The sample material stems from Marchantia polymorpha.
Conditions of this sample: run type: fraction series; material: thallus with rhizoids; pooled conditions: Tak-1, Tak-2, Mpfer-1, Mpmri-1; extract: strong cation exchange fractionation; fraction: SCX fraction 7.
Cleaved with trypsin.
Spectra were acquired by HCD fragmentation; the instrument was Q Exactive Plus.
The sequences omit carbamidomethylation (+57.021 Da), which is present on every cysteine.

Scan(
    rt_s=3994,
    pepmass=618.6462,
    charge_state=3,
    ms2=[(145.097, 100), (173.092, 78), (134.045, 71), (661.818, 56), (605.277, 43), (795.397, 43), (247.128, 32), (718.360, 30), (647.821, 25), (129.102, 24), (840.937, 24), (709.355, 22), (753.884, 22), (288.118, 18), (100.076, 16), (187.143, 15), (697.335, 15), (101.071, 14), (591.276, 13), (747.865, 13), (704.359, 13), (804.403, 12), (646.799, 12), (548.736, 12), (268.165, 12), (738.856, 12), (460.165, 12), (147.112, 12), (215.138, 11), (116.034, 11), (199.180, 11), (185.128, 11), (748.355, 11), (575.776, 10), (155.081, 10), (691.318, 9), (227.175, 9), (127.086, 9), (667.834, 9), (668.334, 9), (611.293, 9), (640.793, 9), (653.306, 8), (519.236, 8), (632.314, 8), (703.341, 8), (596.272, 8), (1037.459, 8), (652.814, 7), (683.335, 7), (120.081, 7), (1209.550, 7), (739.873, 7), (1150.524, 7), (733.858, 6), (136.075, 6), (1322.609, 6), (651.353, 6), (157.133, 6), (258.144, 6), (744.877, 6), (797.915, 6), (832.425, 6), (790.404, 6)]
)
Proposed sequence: TADGDEGGKHQLIIATID, 99%
Theoretical neutral mass: 1852.9167 Da; Error: +0.1 ppm; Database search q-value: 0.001; Protein match: 23 kDa subunit of oxygen evolving system of photosystem II (AXG93_3817s1310, A0A176W0G6); Taxon: Marchantia polymorpha; Precursor neutral mass: 1852.917 Da; Peptide ends: one end was not made by the enzyme; Stretches of unproven order: T1-A2, G4-D5, E6-Q11
Peak annotations:
m/z 101.071: imm. Q
m/z 116.034: y1-18
m/z 134.045: y1
m/z 145.097: a2
m/z 155.081: b2-18
m/z 157.133: internal-IA-28
m/z 173.092: b2
m/z 185.128: internal-IA
m/z 187.143: internal-TI-28
m/z 199.180: internal-LI-28
m/z 215.138: internal-TI
m/z 227.175: internal-LI
m/z 247.128: y2
m/z 288.118: b3
m/z 460.165: b5
m/z 548.736: b11^2
m/z 596.272: b12-18^2
m/z 605.277: b12^2
m/z 652.814: b13-18^2
m/z 653.306: b13-17^2
m/z 661.818: b13^2
m/z 709.355: b14-18^2
m/z 718.360: b14^2
m/z 744.877: b15-18^2
m/z 753.884: b15^2
m/z 795.397: b16-18^2
m/z 804.403: b16^2
m/z 1209.550: b12